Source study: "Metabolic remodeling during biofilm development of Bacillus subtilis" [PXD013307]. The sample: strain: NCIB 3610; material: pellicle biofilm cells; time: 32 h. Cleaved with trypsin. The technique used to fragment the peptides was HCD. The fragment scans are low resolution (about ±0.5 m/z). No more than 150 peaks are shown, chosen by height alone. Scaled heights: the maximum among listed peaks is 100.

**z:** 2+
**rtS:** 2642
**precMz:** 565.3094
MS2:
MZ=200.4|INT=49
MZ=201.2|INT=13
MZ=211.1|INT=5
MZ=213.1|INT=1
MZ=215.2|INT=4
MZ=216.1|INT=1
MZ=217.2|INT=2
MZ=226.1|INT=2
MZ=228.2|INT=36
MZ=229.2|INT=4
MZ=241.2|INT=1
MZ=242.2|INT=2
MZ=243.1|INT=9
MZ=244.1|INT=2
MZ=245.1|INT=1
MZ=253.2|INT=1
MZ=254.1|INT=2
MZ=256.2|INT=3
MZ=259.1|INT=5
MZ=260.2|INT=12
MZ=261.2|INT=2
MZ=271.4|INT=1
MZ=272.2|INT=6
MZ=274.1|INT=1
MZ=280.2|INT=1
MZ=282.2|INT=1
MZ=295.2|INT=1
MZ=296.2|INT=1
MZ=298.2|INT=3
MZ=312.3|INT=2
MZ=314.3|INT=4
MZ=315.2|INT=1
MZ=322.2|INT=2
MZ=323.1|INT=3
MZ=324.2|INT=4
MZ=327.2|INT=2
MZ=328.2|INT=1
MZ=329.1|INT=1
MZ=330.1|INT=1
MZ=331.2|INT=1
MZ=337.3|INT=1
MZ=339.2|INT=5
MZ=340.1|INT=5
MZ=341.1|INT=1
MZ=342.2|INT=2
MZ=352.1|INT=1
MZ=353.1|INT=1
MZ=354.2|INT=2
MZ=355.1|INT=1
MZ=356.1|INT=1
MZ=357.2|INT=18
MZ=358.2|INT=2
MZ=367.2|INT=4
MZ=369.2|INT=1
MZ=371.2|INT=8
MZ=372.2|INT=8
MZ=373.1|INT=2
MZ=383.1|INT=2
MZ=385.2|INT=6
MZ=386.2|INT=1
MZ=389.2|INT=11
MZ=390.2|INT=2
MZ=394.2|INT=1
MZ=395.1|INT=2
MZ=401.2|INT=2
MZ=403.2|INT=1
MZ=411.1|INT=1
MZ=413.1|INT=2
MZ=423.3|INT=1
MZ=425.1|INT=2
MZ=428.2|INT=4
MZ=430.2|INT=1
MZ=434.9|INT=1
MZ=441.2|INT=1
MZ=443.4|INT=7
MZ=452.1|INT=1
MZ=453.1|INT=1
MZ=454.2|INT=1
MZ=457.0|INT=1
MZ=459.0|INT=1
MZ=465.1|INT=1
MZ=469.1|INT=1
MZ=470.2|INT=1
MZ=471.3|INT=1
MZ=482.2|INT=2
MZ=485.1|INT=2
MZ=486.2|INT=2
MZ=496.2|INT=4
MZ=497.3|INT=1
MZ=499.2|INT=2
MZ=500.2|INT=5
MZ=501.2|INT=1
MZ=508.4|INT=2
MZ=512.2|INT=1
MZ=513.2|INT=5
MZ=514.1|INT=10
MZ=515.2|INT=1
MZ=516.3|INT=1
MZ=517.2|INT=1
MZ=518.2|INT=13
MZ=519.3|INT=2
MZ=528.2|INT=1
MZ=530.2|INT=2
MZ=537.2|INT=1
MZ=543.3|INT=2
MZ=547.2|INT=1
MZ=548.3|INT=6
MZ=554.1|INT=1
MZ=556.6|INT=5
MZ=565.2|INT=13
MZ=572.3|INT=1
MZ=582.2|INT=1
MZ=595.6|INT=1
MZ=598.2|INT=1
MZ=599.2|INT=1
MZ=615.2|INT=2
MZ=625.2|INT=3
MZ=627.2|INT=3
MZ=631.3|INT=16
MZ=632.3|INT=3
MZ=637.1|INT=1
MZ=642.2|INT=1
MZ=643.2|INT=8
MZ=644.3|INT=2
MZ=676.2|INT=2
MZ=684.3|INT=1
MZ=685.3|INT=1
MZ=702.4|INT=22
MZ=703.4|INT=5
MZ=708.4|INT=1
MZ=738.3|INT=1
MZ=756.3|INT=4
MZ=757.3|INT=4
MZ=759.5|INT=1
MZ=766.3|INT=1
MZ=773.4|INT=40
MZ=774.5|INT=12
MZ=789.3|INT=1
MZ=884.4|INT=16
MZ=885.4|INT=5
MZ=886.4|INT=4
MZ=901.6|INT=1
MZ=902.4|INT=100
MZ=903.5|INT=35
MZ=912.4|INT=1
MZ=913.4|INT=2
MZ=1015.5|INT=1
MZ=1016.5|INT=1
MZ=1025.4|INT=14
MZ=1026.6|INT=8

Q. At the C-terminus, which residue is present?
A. K (lysine).

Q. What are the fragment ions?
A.
mz,ion
260.2,y2 +LK
389.2,y3 +E
518.2,y4 +E
631.3,y5 +L
702.4,y6 +A
773.4,y7 +A
902.4,y8 +E
228.2,b2 +NI
357.2,b3 +E
428.2,b4 +A
499.2,b5 +A
243.1,y2-NH3
371.2,y3-H2O
500.2,y4-H2O
884.4,y8-H2O
211.1,b2-NH3
339.2,b3-H2O
340.1,b3-NH3
482.2,b5-NH3
358.2,b3 iso1
390.2,y3 iso1
501.2,y4-H2O iso1
519.3,y4 iso1
632.3,y5 iso1
703.4,y6 iso1
774.5,y7 iso1
903.5,y8 iso1

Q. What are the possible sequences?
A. NIEAALEELK (prob. 99%)